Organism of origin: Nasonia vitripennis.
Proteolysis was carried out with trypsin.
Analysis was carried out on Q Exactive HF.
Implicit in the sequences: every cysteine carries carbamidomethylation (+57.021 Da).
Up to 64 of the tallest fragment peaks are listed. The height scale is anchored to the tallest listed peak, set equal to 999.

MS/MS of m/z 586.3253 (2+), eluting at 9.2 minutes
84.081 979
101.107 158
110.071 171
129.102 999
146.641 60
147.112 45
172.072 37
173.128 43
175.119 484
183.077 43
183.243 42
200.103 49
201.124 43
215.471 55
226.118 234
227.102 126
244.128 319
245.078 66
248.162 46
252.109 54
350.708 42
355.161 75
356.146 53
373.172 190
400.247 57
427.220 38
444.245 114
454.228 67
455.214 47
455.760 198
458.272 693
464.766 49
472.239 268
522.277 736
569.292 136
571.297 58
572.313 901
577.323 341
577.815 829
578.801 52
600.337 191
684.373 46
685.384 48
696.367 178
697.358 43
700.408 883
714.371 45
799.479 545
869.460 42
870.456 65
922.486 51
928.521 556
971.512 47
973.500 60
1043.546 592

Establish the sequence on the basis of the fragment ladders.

Precursor m/z = 586.3253, charge = 2+, neutral mass = 1170.636 Da.

Here is the y series, read from the C-terminus and starting from water plus a proton (19.018):
y1 175.119: +156.101 = R
y? 458.272: +283.153 = an unassigned stretch
y? 572.313: +114.041 = N
y? 700.408: +128.095 = K
y? 799.479: +99.071 = V
y? 928.521: +129.042 = E
y? 1043.546: +115.025 = D
What remains between the final y ion and the whole peptide (MH+)? 128.10 = K

The b ions, taken from the N-terminus, build up from a proton (1.007):
b2 244.128: +243.121 = a gap that could be D + K, or G + W, or R + S
b3 373.172: +129.044 = E
b4 472.239: +99.067 = V
b5 600.337: +128.098 = K
b6 714.371: +114.034 = N

The steps fix KDEVKN<gap 283.153>R, where a mass stands for residues that they leave open.

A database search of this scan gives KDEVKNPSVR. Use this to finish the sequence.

- PSV: calculated 283.153, observed 283.153
Calculated mass 1170.636 Da; observed 1170.636 Da.

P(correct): 99%
What each peak is:
84.081 → imm. K-NH3
572.313 → y5+
700.408 → y6+
577.815 → precursor-NH3++
522.277 → y9++
458.272 → y4+
1043.546 → y9+
928.521 → y8+
799.479 → y7+
175.119 → y1+
577.323 → precursor-H2O++
244.128 → b2+
472.239 → b4+
226.118 → b2-H2O+
455.760 → y8-H2O++
600.337 → b5+
373.172 → b3+
696.367 → b6-H2O+
101.107 → a1+
227.102 → b2-NH3+
444.245 → a4+
355.161 → b3-H2O+
454.228 → b4-H2O+
245.078 → int. DE
400.247 → y7++
356.146 → b3-NH3+
464.766 → y8++
455.214 → b4-NH3+
714.371 → b6+
697.358 → b6-NH3+
350.708 → y6++